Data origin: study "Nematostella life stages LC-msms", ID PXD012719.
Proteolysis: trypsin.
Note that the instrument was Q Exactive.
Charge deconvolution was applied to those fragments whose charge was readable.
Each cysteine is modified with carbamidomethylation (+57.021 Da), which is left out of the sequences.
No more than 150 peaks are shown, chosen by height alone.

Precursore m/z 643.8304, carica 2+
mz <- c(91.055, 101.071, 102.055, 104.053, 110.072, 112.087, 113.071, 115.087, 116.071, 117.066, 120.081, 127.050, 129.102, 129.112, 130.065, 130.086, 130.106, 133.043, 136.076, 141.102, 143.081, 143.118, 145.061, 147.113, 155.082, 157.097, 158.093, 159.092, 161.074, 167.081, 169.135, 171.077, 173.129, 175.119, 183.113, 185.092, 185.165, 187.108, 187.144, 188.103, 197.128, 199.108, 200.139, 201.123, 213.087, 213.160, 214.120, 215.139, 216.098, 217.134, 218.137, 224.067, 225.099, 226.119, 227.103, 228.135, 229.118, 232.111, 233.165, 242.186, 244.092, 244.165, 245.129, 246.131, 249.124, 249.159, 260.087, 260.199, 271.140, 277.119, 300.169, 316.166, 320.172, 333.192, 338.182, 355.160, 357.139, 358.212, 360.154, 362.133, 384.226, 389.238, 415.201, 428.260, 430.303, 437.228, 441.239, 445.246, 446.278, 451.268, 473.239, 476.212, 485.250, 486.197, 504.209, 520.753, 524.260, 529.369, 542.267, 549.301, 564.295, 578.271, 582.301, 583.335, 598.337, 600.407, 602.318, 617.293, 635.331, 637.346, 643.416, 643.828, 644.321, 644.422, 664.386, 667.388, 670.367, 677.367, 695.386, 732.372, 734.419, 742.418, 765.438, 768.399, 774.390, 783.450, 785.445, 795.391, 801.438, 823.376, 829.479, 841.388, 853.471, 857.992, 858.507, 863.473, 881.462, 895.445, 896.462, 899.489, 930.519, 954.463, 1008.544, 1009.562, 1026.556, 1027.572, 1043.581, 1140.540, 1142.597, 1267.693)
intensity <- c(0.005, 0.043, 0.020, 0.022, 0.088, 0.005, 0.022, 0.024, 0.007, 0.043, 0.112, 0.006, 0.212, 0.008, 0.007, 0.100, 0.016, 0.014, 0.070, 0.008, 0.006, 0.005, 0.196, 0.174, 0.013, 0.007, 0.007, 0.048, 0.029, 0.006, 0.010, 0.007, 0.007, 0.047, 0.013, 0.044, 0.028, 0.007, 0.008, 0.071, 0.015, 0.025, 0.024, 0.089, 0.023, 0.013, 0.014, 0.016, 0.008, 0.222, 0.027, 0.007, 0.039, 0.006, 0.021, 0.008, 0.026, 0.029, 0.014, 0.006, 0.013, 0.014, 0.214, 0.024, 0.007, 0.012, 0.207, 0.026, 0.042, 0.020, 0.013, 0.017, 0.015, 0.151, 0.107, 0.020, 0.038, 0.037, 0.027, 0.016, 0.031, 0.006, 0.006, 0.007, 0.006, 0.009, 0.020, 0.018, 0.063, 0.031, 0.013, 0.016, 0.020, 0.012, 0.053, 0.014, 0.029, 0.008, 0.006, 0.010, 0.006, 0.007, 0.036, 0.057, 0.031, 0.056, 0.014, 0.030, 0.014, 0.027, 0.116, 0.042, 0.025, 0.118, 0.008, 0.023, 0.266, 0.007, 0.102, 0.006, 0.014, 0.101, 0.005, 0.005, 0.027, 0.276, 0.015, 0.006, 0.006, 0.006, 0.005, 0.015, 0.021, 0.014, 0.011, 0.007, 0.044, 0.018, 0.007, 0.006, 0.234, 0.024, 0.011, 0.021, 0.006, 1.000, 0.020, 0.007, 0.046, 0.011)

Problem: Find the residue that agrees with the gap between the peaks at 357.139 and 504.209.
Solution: The gap comes to 147.070. The residue that fits is phenylalanine (F), residue mass 147.068.

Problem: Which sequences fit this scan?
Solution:
- SGDPFISHLWK: 99%

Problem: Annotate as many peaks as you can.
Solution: y1 147.113 | y2 333.192 | y3 446.278 | y4 583.335 | y5 670.367 | y6 783.450 | y7 930.519 | y8 1027.572 | y9 1142.597 | b2 145.061 | b3 260.087 | b4 357.139 | b5 504.209 | b6 617.293 | b8 841.388 | b9 954.463 | b10 1140.540 | y1-H2O 129.102 | y1-NH3 130.086 | y2-NH3 316.166 | y6-H2O 765.438 | y8-H2O 1009.562 | b2-H2O 127.050 | b5-H2O 486.197 | b8-H2O 823.376 | a2 117.066 | a5 476.212 | precursor^2+ 643.828 | int(IS-CO) 173.129 | int(IS-H2O) 183.113 | int(DP-CO) 185.092 | int(IS) 201.123 | int(DP) 213.087 | int(PF-CO) 217.134 | int(SH) 225.099 | int(PF) 245.129 | int(LW) 300.169 | int(ISH-H2O) 320.172 | int(ISH) 338.182 | int(PFI) 358.212 | int(DPF) 360.154 | int(HLW) 437.228 | int(PFIS) 445.246 | int(ISHL) 451.268 | int(DPFI) 473.239 | int(FISH) 485.250 | int(SHLW) 524.260 | int(PFISH) 582.301 | int(PFISHL) 695.386 | immonium H 110.072 | immonium F 120.081 | immonium W 159.092 | int(PF-CO) 13C 218.137 | int(PF) 13C 246.131

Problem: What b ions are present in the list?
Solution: b2, b3, b4, b5, b6, b8, b9 and b10.